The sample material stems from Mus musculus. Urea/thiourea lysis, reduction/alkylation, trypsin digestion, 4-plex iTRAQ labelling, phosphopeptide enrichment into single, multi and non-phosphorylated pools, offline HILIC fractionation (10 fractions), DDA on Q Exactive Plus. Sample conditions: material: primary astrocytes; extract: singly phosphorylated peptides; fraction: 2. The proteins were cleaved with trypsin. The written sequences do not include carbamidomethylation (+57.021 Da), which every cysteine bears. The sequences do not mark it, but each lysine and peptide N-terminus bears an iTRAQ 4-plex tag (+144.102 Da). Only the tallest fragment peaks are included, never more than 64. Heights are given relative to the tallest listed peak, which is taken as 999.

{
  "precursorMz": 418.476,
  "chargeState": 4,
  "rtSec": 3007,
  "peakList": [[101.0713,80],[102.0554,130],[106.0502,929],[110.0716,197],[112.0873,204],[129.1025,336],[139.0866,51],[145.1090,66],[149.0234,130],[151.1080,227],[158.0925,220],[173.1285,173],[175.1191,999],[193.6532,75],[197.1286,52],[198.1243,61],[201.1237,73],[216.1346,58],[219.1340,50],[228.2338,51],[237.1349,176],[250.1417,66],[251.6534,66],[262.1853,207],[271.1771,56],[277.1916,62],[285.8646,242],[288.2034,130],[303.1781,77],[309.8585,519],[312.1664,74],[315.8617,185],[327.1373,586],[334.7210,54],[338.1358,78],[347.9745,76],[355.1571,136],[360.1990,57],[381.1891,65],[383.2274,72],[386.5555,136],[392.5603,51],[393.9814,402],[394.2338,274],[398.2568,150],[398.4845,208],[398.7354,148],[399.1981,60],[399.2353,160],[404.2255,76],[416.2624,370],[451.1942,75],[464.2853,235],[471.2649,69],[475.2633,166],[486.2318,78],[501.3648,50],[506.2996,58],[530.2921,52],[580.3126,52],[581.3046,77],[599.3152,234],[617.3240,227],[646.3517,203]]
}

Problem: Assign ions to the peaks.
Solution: y1 175.1191, prec-H3PO4 4+ 393.9814, y3 416.2624, prec-H3PO4 4+ iso1 394.2338, b6-H3PO4 2+ 464.2853, b1 2+ 151.1080, y1-NH3 158.0925, immonium R-NH3 112.0873, y5 646.3517, y3-NH3 399.2353, immonium E 102.0554, y2 288.2034, immonium Q 101.0713, tag ion 145.1090, y6 2+ 381.1891, y2-NH3 271.1771, y9-H3PO4 2+ 580.3126

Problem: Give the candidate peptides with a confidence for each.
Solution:
1. RLS(ph)GKDTEQIR, almost certain

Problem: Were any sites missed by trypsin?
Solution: 2, located after R1 and K5.

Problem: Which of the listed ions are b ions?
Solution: b1.